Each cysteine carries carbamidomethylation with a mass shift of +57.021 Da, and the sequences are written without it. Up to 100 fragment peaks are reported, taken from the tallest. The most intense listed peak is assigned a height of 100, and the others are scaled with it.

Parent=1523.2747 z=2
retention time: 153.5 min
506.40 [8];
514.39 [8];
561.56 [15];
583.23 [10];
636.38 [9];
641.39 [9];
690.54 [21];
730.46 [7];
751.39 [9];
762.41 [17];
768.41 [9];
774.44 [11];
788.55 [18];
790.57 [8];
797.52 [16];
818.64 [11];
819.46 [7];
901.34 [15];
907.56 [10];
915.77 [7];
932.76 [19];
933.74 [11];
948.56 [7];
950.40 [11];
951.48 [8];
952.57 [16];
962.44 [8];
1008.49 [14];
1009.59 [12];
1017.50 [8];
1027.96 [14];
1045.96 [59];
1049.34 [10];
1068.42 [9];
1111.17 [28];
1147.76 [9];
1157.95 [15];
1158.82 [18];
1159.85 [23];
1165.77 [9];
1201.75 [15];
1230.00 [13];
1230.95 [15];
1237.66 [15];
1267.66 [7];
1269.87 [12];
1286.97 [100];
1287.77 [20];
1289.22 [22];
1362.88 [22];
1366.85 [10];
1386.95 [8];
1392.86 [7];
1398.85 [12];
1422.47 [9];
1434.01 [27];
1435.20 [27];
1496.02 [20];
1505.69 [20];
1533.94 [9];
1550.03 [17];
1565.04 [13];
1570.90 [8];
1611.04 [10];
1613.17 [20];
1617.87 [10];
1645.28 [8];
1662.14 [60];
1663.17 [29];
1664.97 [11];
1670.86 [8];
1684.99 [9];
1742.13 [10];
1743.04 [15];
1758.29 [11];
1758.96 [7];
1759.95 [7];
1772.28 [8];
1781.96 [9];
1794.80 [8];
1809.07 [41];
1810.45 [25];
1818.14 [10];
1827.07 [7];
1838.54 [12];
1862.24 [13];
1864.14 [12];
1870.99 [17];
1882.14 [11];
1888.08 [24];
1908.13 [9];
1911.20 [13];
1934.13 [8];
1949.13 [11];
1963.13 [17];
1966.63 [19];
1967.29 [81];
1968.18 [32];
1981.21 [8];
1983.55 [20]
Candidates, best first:
#1 MAQTGAVSFDAGTFEVFGALLNGAALYPVK: fairly confident, 90%
Mods: none; Calculated mass: 3044.5317 Da; Matched intensity: 46%; Protein: Surfactin synthase subunit 2 (srfAB, Q04747); Protein positions: 649-678; Order not shown by the fragments: M1-A2, Q3-D10, G12-T13, E15-V16, G23-A24, A25-L26, Y27-K30
Fragment assignments: 506.40: y4, 690.54: y6, 818.64: y8, 932.76: y9, 1045.96: y10, 1158.82: y11, 1230.00: y12, 1286.97: y13, 1434.01: y14, 1662.14: y16, 1809.07: y17, 1967.29: y19, 1422.47: y28²⁺, 1008.49: b10, 1237.66: b13, 1888.08: b19, 915.77: y9-NH3, 1269.87: y13-NH3, 641.39: b7-H2O, 1366.85: b14-H2O, 1742.13: b17-H2O, 1743.04: b17-NH3, 1870.99: b19-NH3, 819.46: y8 isotope, 933.74: y9 isotope, 1287.77: y13 isotope, 1435.20: y14 isotope, 1663.17: y16 isotope, 1968.18: y19 isotope

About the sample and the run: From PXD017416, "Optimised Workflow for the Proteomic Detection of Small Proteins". organism=Bacillus subtilis subsp. subtilis str. 168. Proteolysis was carried out with trypsin. The spectra were recorded with CID fragmentation. Expect fragment mass errors of up to 0.5 m/z.